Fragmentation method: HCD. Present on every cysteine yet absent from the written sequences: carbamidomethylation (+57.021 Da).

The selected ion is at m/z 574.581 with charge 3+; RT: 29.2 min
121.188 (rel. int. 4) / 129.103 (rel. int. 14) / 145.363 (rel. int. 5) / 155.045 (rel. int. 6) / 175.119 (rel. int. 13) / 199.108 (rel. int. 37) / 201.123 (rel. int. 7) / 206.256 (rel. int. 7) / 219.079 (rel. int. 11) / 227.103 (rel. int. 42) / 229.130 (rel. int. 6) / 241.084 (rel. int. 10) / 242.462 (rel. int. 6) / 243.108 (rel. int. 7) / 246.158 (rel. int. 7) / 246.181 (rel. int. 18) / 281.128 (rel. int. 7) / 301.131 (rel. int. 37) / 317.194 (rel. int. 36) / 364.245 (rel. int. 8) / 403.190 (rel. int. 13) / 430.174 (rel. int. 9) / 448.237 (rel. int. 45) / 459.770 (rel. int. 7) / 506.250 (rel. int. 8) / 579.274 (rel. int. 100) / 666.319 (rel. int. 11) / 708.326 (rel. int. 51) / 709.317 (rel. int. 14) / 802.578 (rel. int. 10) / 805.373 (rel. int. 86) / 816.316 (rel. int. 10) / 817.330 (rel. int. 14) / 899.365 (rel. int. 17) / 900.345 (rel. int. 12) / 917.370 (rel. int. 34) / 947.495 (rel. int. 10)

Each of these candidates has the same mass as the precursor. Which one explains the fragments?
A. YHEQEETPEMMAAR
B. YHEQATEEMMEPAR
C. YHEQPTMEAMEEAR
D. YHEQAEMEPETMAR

Candidate A, YHEQEETPEMMAAR. Number of matched b and y ions: 12 for A, 4 for B, 4 for C and 4 for D.

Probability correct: 0.99
Matched peaks:
| m/z | ion |
|---|---|
| 579.274 | y5+ |
| 805.373 | y7+ |
| 708.326 | y6+ |
| 448.237 | y4+ |
| 227.103 | PE internal |
| 301.131 | b2+ |
| 199.108 | TP internal |
| 317.194 | y3+ |
| 917.370 | b7+ |
| 899.365 | b7-H2O+ |
| 403.190 | y7++ |
| 175.119 | y1+ |
| 900.345 | b7-NH3+ |
| 816.316 | b6+ |
| 430.174 | b3+ |
| 246.158 | y2+ |
| 229.130 | y2-NH3+ |